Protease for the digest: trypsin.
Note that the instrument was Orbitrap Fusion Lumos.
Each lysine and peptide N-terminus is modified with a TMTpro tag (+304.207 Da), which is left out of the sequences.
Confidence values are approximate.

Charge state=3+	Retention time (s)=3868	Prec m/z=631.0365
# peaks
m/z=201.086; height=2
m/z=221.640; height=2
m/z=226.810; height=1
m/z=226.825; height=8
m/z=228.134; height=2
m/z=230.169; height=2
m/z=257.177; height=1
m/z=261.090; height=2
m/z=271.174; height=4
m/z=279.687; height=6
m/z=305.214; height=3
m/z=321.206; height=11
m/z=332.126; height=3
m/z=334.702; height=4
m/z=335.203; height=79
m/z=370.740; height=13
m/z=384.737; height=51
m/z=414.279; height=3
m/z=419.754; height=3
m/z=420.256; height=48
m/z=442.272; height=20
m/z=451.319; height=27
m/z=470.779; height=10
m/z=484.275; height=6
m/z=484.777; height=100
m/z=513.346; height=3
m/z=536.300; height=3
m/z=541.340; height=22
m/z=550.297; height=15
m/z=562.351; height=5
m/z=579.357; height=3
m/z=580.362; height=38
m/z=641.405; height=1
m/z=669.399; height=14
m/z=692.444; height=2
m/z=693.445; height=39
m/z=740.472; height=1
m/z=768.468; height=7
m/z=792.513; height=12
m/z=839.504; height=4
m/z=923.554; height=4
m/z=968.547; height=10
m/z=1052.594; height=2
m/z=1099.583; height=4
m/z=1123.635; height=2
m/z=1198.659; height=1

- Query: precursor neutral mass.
  Applying (m/z − 1.00728) × 3 yields 1890.088 Da.

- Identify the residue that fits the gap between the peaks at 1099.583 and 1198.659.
  The difference is 99.076, which corresponds to valine (V), residue mass 99.068.

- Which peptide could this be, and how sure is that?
  HVQVAEMVIEK - 0.99

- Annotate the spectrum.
  451.319  y1
580.362  y2
693.445  y3
792.513  y4
923.554  y5
1052.594  y6
1123.635  y7
442.272  b1
221.640  b1++
541.340  b2
271.174  b2++
669.399  b3
335.203  b3++
768.468  b4
384.737  b4++
839.504  b5
420.256  b5++
968.547  b6
484.777  b6++
1099.583  b7
550.297  b7++
1198.659  b8
562.351  y2-H2O
414.279  a1
513.346  a2
641.405  a3
740.472  a4
201.086  int. AE
228.134  int. VQ
261.090  int. EM
332.126  int. AEM
305.214  intact tag

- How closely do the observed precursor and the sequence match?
  The calculated m/z equals 631.0371; accordingly, the error equals -0.9 ppm.

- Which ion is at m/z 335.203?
  mz=335.203; ion=b3++; description=the first 3 residues (HVQ), charge 2+

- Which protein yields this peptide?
  Transcription termination factor Rho (rho, Q6MRL2), residues 400 to 410.